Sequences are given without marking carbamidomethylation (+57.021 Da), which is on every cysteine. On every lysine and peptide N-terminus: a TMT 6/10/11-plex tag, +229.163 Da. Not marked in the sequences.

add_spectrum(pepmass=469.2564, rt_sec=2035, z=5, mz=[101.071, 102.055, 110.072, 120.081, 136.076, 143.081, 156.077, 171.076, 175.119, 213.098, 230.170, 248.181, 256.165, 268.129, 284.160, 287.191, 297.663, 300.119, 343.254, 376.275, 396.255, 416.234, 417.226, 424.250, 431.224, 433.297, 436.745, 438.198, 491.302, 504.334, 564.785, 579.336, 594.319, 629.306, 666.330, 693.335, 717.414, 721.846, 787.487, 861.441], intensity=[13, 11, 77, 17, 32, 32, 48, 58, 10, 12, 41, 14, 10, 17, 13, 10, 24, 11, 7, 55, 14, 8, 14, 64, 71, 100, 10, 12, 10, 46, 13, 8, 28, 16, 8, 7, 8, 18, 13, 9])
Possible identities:
1. GHP(+15.99)GPP(+15.99)GPP(+15.99)GEQGLP(+15.99)GLAGK, 0.65
Fragment annotation:
  376.28 y1
  433.30 y2
  504.33 y3
  787.49 y6
  287.19 b1
  424.25 b2
  594.32 b4
  297.66 b4^2+
  861.44 b7
  431.22 b7^2+
  564.79 b10^2+
  629.31 b11^2+
  693.34 b12^2+
  721.85 b13^2+
  396.26 a2
  143.08 internal P(+15.99)G-CO
  171.08 internal P(+15.99)G
  268.13 internal P(+15.99)GP
  284.16 internal GLP(+15.99)
  300.12 internal P(+15.99)GE
  438.20 internal P(+15.99)GPP(+15.99)G
  101.07 immonium Q
  102.06 immonium E
  110.07 immonium H
  230.17 tag ion

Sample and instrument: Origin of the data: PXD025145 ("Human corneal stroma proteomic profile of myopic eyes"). Species of origin: Homo sapiens. Recorded for this sample: run type: fraction series; material: corneal stroma tissue (surgical lenticule); clinical group: myopia; tmt channels: low myopia (3 pools) and high myopia (3 pools); fraction: fraction 8. Enzymatic digestion was performed using trypsin. The instrument was Q Exactive, and the fragmentation method was HCD.